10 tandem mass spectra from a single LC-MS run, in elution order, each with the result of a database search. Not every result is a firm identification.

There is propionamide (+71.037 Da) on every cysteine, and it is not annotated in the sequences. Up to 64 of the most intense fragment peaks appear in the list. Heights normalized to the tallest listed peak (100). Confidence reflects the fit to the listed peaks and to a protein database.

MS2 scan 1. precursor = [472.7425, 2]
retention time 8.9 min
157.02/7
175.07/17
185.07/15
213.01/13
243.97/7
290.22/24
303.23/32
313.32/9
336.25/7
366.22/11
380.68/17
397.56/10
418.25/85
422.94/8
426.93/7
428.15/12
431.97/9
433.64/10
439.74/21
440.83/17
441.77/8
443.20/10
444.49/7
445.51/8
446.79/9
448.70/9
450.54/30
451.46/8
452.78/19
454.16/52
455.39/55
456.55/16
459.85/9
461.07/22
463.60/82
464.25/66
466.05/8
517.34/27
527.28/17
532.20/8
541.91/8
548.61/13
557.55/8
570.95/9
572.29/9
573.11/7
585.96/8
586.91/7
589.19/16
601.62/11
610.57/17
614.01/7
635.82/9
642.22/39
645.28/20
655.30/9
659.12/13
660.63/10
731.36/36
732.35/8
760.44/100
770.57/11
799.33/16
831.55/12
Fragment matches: 175.07 y1; 185.07 b2; 290.22 y2; 380.68 y6++; 418.25 y3; 428.15 b4; 463.60 prec-H2O++; 517.34 y4; 527.28 b5; 645.28 y5; 655.30 b6; 760.44 y6; 770.57 b7; 831.55 y7
Candidate: LADQVQDR (confidence 99%)
Formula: C38H65N13O15; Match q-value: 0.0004; Organism: Eubacterium maltosivorans; Precursor neutral mass: 943.470 Da; Order taken from the database: none

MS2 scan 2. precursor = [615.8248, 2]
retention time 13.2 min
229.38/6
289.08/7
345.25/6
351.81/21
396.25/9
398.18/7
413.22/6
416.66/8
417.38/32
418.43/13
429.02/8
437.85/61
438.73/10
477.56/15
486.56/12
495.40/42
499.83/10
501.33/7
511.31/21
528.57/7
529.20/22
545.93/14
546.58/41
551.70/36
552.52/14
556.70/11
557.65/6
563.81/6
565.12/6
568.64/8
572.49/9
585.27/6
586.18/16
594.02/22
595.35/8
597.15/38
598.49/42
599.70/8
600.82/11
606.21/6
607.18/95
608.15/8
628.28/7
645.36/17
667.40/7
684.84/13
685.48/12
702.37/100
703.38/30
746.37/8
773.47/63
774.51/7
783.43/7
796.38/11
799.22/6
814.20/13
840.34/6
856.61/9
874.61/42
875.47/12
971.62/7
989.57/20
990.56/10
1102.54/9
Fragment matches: 351.81 y6++; 417.38 y3; 418.43 y3 13C; 437.85 y8++; 495.40 y9++; 501.33 a6; 511.31 b6-H2O; 529.20 b6; 546.58 y4; 551.70 y10++; 586.18 b7; 607.18 prec-H2O++; 628.28 y5-NH3; 645.36 y5; 667.40 b8-H2O; 685.48 b8; 702.37 y6; 703.38 y6 13C; 773.47 y7; 774.51 y7 13C; 796.38 b9-H2O; 814.20 b9; 874.61 y8; 875.47 y8 13C; 971.62 y9-H2O; 989.57 y9; 990.56 y9 13C; 1102.54 y10
Candidate: GALDTAGVENRK (confidence 99%)
Formula: C50H87N17O19; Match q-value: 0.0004; Organism: Eubacterium maltosivorans; Precursor neutral mass: 1229.635 Da; Order taken from the database: G1-A2, N10-K12

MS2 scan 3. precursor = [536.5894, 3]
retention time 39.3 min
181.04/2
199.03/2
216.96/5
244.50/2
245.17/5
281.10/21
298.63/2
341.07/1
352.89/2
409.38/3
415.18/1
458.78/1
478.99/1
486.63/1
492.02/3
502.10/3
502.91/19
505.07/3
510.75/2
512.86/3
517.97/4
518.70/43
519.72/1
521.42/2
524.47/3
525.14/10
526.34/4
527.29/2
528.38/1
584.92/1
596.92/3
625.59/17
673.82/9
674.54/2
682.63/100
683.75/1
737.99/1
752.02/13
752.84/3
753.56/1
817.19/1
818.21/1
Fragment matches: 216.96 a2; 245.17 b2; 409.38 y7++; 596.92 y10++; 625.59 y11++; 673.82 y12-NH3++ or y12-H2O++; 682.63 y12++
Candidate: DENGEFVLNEEGKK (confidence 90%)
Formula: C68H106N18O27; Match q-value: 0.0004; Organism: Eubacterium maltosivorans; Precursor neutral mass: 1606.746 Da; Order taken from the database: D1-E2, E5-V7, L8-K14

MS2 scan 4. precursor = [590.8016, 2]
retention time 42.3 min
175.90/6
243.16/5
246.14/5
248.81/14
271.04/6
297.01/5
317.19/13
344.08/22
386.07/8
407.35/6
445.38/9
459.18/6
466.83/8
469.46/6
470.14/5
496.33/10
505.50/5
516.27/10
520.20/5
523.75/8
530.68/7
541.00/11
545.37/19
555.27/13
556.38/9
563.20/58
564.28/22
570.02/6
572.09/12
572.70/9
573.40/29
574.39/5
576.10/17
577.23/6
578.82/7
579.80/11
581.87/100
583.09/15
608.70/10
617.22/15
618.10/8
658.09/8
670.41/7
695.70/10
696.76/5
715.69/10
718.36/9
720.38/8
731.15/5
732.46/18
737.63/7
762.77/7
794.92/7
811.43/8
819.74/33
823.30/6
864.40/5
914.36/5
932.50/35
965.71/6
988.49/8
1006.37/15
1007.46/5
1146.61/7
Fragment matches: 246.14 y2; 317.19 y3; 344.08 b3-H2O; 445.38 y4; 466.83 y9++; 516.27 y5; 581.87 prec-H2O++; 617.22 y6; 618.10 y6 13C; 718.36 b7-H2O; 732.46 y7; 819.74 y8; 864.40 b8; 914.36 y9-H2O; 932.50 y9; 988.49 b10-H2O; 1006.37 b10; 1007.46 b10 13C
Candidate: FTLSDTAQAAR (confidence 99%)
Formula: C50H81N15O18; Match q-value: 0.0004; Organism: Eubacterium maltosivorans; Precursor neutral mass: 1179.589 Da; Order taken from the database: F1-T2

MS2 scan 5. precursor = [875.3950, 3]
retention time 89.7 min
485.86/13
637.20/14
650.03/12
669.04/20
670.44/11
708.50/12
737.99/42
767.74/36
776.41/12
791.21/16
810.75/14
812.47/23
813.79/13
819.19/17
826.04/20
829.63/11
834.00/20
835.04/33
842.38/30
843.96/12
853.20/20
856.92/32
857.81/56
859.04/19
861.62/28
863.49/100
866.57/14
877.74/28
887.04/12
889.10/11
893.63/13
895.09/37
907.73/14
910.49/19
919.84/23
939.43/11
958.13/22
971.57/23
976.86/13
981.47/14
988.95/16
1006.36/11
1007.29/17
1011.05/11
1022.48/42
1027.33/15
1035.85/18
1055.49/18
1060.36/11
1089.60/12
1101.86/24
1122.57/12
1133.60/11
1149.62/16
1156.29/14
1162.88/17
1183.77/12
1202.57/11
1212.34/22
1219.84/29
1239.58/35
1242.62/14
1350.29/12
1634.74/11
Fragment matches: 767.74 b14-H2O++ or b14-NH3++; 776.41 b14++; 857.81 b15++; 907.73 b16++; 910.49 y8; 1055.49 y9-H2O; 1101.86 b20++; 1202.57 y10; 1239.58 b22++
Candidate: NAPIQESDHGIEMEYVEGTTFEK (confidence 90%)
Formula: C113H170N28O42S; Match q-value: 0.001; Organism: Eubacterium maltosivorans; Precursor neutral mass: 2623.163 Da; Order taken from the database: N1-M13, E17-T20, F21-E22

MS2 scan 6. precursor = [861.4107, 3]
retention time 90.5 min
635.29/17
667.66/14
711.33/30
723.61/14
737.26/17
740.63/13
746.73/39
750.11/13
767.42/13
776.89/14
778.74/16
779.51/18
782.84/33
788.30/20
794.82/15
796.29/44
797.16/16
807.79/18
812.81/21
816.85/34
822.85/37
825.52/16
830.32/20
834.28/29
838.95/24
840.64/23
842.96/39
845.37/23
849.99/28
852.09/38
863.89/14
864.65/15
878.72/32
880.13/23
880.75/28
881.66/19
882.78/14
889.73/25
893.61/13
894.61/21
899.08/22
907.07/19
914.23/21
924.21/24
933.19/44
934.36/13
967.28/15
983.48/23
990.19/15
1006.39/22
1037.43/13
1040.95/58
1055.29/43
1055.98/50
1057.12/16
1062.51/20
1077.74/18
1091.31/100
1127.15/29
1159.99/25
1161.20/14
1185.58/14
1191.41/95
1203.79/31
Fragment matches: 711.33 y6 or y13++; 746.73 y14++; 796.29 y15++; 889.73 y16++; 933.19 y17++; 983.48 y18++; 1040.95 y19++; 1091.31 y20++; 1127.15 y21++; 1191.41 y22++
Candidate: SLEATDTSWVAGEAPAREFACTAK (confidence 99%)
Formula: C111H172N30O39S; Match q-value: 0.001; Organism: Eubacterium maltosivorans; Precursor neutral mass: 2581.210 Da; Order taken from the database: S1-L2, A11-K24

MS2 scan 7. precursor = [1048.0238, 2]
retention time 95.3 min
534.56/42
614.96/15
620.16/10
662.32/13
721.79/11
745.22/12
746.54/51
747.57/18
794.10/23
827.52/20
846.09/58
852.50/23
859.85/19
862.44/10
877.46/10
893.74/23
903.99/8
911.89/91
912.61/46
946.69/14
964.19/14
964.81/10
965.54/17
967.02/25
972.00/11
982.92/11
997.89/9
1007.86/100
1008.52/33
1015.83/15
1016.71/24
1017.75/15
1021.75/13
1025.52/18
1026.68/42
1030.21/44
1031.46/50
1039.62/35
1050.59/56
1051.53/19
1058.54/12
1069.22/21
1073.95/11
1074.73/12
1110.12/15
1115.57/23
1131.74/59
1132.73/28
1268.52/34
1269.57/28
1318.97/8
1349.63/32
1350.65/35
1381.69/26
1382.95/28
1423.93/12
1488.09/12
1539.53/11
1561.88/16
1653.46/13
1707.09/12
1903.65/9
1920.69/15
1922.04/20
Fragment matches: 534.56 y4; 746.54 y6; 747.57 y6 13C; 827.52 b8; 846.09 y16++ or b17++; 911.89 y17++ or b18++; 946.69 b9-H2O; 964.81 b9; 997.89 y19++; 1021.75 b10; 1074.73 y10; 1131.74 y11; 1132.73 y11 13C; 1268.52 y12; 1269.57 y12 13C; 1349.63 b14; 1381.69 y13; 1561.88 b16
Candidate: TGDMPLVLHGGTGIPDEMVR (confidence 99%)
Formula: C89H147N25O29S2; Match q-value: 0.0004; Organism: Eubacterium maltosivorans; Precursor neutral mass: 2094.033 Da; Order taken from the database: G2-V7, G11-I14, P15-D16, E17-R20

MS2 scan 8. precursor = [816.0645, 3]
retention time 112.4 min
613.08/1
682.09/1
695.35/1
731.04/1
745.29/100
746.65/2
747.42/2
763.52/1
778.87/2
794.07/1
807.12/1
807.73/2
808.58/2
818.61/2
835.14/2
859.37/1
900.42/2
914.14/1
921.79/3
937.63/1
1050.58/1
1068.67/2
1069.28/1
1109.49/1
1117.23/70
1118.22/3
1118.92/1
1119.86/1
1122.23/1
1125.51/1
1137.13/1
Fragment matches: 745.29 y19+++; 900.42 y8-NH3; 921.79 y16++; 1068.67 y18++; 1117.23 y19++
Candidate: NVPFFSDEDVYSETLGETIKR (confidence 60%)
Precursor neutral mass: 2445.172 Da

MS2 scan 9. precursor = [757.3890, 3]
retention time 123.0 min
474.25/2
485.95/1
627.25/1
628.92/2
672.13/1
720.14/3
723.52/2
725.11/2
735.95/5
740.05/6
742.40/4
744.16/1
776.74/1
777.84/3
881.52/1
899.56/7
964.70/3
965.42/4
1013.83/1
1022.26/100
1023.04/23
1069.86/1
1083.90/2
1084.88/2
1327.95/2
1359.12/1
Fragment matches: 474.25 b4; 742.40 y13++; 964.70 y17++; 1022.26 y18++
Candidate: NIDMDAQLIAENIAGQLERR (confidence 90%)
Formula: C94H160N30O33S; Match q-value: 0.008; Organism: Eubacterium maltosivorans; Precursor neutral mass: 2269.145 Da; Order taken from the database: N1-I2, D5-Q7, L8-R20

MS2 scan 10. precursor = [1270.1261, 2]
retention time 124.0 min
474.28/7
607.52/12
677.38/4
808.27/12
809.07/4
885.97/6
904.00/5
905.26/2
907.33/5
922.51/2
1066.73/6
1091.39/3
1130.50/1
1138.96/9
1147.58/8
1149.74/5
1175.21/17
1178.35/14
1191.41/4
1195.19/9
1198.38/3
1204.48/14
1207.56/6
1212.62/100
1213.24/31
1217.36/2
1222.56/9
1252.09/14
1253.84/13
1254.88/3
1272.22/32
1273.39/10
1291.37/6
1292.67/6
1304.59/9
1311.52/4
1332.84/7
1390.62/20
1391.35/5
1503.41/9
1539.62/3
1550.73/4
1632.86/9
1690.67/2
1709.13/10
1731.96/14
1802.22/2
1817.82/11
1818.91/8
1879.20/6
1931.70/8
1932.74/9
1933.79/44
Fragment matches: 474.28 b5-H2O; 607.52 b6; 808.27 y6; 907.33 y7; 1130.50 b13-H2O; 1178.35 y22++; 1212.62 b23++; 1390.62 b15; 1632.86 b17; 1690.67 y15-NH3; 1731.96 b18; 1817.82 y17-H2O; 1818.91 y17-H2O 13C
Candidate: AIGHLDPGAASSAEILEVFYNHMP (confidence 90%)
Formula: C114H171N29O35S; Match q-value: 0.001; Organism: Eubacterium maltosivorans; Precursor neutral mass: 2538.238 Da; Order taken from the database: A1-I2, G3-D6, P7-I15, L16-E17, F19-M23

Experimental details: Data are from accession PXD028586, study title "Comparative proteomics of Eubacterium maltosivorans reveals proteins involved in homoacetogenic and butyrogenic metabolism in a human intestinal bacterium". organism=Eubacterium maltosivorans. Experimental condition: material: cells; time: late exponential phase. enzyme=trypsin. The instrument in this experiment was LTQ Orbitrap; ions were fragmented by CID. Low-resolution MS/MS; allow 0.5 m/z on fragment masses.